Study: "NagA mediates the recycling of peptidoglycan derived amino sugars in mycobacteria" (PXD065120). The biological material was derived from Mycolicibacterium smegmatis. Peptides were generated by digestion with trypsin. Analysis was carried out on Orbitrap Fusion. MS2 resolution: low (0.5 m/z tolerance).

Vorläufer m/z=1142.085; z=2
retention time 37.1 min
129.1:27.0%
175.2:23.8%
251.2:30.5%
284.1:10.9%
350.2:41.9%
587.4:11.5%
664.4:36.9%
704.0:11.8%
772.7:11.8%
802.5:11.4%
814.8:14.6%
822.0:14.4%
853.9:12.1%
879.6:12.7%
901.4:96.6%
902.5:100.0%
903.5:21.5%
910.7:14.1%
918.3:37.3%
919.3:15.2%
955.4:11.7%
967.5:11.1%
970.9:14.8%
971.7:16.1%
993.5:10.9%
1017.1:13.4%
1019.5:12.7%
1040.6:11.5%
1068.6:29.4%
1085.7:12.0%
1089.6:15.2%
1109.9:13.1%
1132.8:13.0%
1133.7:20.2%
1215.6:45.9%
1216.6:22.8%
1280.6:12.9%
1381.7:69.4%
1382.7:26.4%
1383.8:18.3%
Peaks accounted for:
| m/z | ion |
|---|---|
| 175.2 | y1 |
| 251.2 | b2 |
| 350.2 | b3 |
| 664.4 | b7 |
| 955.4 | b10 |
| 967.5 | y18++ |
| 1017.1 | y19++ |
| 1019.5 | y8 |
| 1040.6 | a11 |
| 1068.6 | b11 |
| 1085.7 | y20++ |
| 1215.6 | y10 |
| 1216.6 | y10 13C |
Candidate: LHVISGGPHGIPVSHTEEFNR, high
PTMs: none; Calculated mass: 2282.1556 Da; Matched intensity: 32%; Bonds covered: 8 of 20; Protein match: Non-heme bromoperoxidase BPO-A2 (MSMEG_4707, A0R1C9); Organism: Mycolicibacterium smegmatis; Stretches of unproven order: I4-G7, P8-G10, P12-V13, S14-N20